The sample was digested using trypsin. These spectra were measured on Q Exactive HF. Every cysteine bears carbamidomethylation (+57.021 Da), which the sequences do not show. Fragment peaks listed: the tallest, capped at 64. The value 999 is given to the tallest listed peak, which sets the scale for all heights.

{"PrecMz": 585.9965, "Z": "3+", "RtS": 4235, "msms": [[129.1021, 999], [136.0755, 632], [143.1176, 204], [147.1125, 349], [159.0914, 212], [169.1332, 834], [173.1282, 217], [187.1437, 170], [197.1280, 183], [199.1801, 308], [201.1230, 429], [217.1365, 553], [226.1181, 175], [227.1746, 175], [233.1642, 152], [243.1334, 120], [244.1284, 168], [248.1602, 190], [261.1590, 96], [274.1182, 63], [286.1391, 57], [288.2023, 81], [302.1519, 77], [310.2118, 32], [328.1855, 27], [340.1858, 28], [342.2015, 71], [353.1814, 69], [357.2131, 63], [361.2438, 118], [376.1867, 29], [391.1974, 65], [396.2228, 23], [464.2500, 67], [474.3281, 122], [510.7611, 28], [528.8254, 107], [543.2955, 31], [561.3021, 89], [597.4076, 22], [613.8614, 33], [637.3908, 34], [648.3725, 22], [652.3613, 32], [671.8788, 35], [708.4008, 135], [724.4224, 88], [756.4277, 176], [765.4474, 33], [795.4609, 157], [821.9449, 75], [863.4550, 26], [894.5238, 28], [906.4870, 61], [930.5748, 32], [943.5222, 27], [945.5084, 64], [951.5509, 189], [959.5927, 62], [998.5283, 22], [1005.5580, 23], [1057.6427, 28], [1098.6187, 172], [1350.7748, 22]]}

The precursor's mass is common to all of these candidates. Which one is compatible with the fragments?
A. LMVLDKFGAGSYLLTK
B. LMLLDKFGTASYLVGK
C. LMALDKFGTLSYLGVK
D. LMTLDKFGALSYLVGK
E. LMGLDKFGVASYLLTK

Select E (LMGLDKFGVASYLLTK).

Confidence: 99%
Identified fragments: y1-H2O 129.1021 | imm(Y) 136.0755 | y1 147.1125 | a2 217.1365 | y2 248.1602 | int. GLD 286.1391 | b3 302.1519 | int. LDK 357.2131 | y3 361.2438 | int. DKF 391.1974 | y4 474.3281 | y11^2 613.8614 | y5 637.3908 | y6 724.4224 | y14^2 756.4277 | y7 795.4609 | y15^2 821.9449 | y8 894.5238 | y9 951.5509 | y10 1098.6187